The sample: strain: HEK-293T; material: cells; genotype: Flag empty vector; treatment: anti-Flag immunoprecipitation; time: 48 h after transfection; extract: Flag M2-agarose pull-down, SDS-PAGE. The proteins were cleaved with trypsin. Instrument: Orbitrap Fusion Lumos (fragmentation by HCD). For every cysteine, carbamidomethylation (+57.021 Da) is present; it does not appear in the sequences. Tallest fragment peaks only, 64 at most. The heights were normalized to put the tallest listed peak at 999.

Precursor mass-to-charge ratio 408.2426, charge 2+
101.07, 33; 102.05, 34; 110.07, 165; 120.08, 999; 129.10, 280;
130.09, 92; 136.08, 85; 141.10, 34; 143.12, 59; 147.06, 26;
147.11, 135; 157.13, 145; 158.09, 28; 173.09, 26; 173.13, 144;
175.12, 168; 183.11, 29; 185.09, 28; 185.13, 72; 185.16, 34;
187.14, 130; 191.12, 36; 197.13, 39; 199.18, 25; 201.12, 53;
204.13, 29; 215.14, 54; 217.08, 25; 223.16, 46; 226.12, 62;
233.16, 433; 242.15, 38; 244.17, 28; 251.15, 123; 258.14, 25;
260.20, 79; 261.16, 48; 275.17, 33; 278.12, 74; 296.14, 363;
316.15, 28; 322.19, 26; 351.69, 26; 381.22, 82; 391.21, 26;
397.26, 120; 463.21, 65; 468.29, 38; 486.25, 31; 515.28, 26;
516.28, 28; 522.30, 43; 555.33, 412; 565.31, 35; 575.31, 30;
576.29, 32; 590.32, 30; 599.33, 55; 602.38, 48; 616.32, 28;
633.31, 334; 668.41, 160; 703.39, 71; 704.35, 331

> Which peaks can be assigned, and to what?
imm H (110.07), imm F (120.08), y1-H2O (129.10), y1-NH3 (130.09), y1 (147.11), internal-LS-CO (173.13), internal-LS-H2O (183.11), internal-LS (201.12), internal-HL-CO (223.16), a2 (233.16), internal-HL (251.15), y2 (260.20), b2 (261.16), internal-SAH-H2O (278.12), internal-SAH (296.14), internal-AHL (322.19), y3 (397.26), y4 (468.29), y5 (555.33), y6 (668.41)

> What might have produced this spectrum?
FLSAHLK
Posterior probability: 0.99